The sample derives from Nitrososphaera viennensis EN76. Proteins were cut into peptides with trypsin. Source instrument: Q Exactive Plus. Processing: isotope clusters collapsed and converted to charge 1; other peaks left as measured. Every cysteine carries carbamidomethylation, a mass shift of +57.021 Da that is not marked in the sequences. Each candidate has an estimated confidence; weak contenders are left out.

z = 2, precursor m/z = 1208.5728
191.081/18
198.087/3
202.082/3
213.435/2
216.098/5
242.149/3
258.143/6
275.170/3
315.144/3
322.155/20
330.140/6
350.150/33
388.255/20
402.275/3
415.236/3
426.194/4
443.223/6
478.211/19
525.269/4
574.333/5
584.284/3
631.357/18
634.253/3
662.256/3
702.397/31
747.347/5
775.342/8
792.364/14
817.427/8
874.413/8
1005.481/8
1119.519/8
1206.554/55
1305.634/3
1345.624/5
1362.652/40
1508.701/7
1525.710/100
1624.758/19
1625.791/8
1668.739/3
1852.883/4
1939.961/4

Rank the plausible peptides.
YWQSNLVYGVSNGMDAGWLQK
Posterior probability: 99%

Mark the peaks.
1525.710 is y14; 1206.554 is y11; 1362.652 is y13; 350.150 is b2; 702.397 is y6; 322.155 is a2; 388.255 is y3; 478.211 is b3; 1624.758 is y15; 631.357 is y5; 792.364 is b6; 874.413 is b7-NH3; 817.427 is y7; 1119.519 is y10; 775.342 is b6-NH3; 1005.481 is y9; 1508.701 is y14-NH3; 258.143 is y2-NH3; 330.140 is int. QSN; 443.223 is int. QSNL; 216.098 is int. QS; 1345.624 is y13-NH3; 574.333 is y4; 275.170 is y2; 1305.634 is y12; 662.256 is b5-NH3; 202.082 is int. SN; 242.149 is int. LQ; 315.144 is int. WQ; 198.087 is int. QS-H2O

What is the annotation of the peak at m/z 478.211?
The peak at m/z 478.211 comes from b3, that is, the first 3 residues (YWQ), charge 1+.

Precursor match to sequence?
The expected m/z is 1208.5732, making the error -0.3 ppm.

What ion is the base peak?
m/z 1525.710 is assigned as y14, that is, the last 14 residues (YGVSNGMDAGWLQK), charge 1+.